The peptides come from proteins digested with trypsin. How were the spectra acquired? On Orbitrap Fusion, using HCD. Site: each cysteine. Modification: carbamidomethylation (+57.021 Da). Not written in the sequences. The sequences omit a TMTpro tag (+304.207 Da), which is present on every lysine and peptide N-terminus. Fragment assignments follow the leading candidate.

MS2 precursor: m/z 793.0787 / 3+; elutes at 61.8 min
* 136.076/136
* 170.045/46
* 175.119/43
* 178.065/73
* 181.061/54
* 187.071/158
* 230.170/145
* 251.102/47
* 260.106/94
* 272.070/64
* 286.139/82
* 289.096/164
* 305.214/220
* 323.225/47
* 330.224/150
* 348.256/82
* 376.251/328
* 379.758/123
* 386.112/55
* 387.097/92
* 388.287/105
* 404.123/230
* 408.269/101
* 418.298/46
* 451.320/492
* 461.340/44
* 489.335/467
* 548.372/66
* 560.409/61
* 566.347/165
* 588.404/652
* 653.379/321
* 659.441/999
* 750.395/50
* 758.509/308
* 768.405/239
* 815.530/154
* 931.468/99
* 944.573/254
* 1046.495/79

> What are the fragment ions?
y1 +K at 451.320, y2 +D at 566.347, y3 +S at 653.379, y4 +D at 768.405, y5 +Y at 931.468, y6 +D at 1046.495, b1 +A at 376.251, b2 +L at 489.335, b3 +V at 588.404, b4 +A at 659.441, b5 +V at 758.509, b6 +G at 815.530, b7 +E at 944.573, y4-H2O at 750.395, a1 at 348.256, a2 at 461.340, a3 at 560.409, int GE at 187.071, int VC at 260.106, int VGE at 286.139, int CQ at 289.096, int CQD at 404.123, imm. Y at 136.076, tag ion at 305.214

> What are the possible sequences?
ALVAVGEVCQDYDSDK, 99%

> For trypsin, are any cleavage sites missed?
Count: 0.

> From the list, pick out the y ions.
y1, y2, y3, y4, y5 and y6.

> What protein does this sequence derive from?
Copine-7 (Cpne7, H1UBN0), residues 339 to 354.